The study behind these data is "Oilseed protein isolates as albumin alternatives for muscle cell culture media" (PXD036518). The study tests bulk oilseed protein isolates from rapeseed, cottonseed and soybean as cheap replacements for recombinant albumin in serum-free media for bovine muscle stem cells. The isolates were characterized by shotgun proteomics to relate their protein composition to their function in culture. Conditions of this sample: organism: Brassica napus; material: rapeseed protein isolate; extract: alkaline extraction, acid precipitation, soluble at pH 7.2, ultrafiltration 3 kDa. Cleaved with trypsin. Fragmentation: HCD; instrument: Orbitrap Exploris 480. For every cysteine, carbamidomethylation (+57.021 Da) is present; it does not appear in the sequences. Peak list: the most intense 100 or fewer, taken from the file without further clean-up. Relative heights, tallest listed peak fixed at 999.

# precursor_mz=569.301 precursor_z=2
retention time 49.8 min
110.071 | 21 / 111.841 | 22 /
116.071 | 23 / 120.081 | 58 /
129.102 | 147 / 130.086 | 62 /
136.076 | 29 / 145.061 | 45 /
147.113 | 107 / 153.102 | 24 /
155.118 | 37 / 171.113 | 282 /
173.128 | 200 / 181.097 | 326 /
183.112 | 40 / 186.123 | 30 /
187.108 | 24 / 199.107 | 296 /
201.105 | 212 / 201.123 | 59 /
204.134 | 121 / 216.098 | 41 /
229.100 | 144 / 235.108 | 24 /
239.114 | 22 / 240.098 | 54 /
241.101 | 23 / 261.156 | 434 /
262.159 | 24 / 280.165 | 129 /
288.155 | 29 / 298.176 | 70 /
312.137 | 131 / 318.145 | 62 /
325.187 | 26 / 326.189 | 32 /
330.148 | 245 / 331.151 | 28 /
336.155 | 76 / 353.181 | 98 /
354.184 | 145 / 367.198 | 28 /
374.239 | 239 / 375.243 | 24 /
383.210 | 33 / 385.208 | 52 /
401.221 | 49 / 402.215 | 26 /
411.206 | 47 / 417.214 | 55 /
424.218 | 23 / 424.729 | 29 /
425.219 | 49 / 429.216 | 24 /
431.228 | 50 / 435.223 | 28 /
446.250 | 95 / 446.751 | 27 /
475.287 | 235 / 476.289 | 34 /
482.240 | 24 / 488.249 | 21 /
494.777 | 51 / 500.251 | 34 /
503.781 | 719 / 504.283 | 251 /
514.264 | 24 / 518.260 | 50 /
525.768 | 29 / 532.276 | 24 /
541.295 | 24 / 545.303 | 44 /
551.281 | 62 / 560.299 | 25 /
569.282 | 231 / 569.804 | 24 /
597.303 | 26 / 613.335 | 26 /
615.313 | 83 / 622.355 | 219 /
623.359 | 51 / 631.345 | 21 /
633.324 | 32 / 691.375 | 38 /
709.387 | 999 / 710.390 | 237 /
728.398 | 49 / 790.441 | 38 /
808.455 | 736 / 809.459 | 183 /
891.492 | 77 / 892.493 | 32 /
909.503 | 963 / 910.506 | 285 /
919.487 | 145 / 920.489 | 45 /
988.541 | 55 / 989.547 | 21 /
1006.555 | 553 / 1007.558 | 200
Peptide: MPTVSFTIGGK
ID confidence: 99%
Formula: C51H84N12O15S
Monoisotopic mass: 1136.5900 Da
Explained intensity: 84%
Precursor neutral mass: 1136.587 Da
Order not shown by the fragments: none
Labelled peaks: 120.08 = Imm-F | 129.10 = y1-H2O+ | 130.09 = y1-NH3+ | 147.11 = y1+ | 171.11 = internal-IG | 173.13 = internal-TV-CO | 181.10 = internal-PT-H2O | 183.11 = internal-TV-H2O | 186.12 = y2-H2O+ | 187.11 = y2-NH3+ | 199.11 = internal-PT | 201.11 = a2+ | 201.12 = internal-TV | 204.13 = y2+ | 229.10 = b2+ | 235.11 = internal-SF | 261.16 = y3+ | 262.16 = y3+ iso1 | 280.17 = internal-PTV-H2O | 288.16 = internal-TVS | 298.18 = internal-PTV | 312.14 = b3-H2O+ | 318.15 = internal-SFT-H2O | 330.15 = b3+ | 331.15 = b3+ iso1 | 336.16 = internal-SFT | 374.24 = y4+ | 375.24 = y4+ iso1 | 385.21 = internal-PTVS | 401.22 = a4+ | 411.21 = b4-H2O+ | 429.22 = b4+ | 435.22 = internal-TVSF | 446.25 = y9-H2O++ | 446.75 = y9-H2O++ iso1 | 475.29 = y5+ | 476.29 = y5+ iso1 | 494.78 = y10-H2O++ | 503.78 = y10++ | 504.28 = y10++ iso1 | 532.28 = internal-PTVSF | 560.30 = precursor-H2O++ | 622.36 = y6+ | 623.36 = y6+ iso1 | 633.32 = internal-PTVSFT | 691.38 = y7-H2O+ | 709.39 = y7+ | 710.39 = y7+ iso1 | 790.44 = y8-H2O+ | 808.46 = y8+ | 809.46 = y8+ iso1 | 891.49 = y9-H2O+ | 892.49 = y9-H2O+ iso1 | 909.50 = y9+ | 910.51 = y9+ iso1 | 988.54 = y10-H2O+ | 989.55 = y10-H2O+ iso1 | 1006.56 = y10+ | 1007.56 = y10+ iso1